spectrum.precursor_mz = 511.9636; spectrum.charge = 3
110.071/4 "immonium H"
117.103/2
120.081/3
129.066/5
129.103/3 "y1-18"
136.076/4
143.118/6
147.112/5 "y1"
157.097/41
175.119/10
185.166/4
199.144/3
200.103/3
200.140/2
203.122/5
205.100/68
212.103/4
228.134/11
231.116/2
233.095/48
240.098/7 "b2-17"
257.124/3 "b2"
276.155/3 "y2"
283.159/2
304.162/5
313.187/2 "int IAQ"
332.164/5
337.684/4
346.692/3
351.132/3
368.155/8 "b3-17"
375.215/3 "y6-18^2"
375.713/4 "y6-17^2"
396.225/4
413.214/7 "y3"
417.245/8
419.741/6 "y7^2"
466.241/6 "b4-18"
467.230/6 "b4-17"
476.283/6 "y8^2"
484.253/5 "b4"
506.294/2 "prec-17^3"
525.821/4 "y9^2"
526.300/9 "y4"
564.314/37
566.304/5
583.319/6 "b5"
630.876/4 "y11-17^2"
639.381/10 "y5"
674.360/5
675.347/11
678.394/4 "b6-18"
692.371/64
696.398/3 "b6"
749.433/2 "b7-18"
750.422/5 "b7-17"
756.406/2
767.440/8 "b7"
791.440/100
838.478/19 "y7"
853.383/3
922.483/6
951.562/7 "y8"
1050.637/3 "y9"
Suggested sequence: QQQVVIAQLLHEK
Assignment confidence: 0.99
Formula: C68H116N20O20
Calculated mass: 1532.8675 Da
Cleavages seen: 10 of 12
Taxon: Rattus norvegicus
Precursor neutral mass: 1532.869 Da

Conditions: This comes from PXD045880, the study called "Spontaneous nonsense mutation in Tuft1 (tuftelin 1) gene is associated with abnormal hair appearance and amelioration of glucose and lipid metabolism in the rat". The origin of the sample is Rattus norvegicus. Experimental condition: strain: BXH6 recombinant inbred; material: liver; genotype: Tuft1 nonsense mutant. The protease used was trypsin. The mass spectrometer used was Orbitrap Exploris 480, with HCD as the fragmentation method.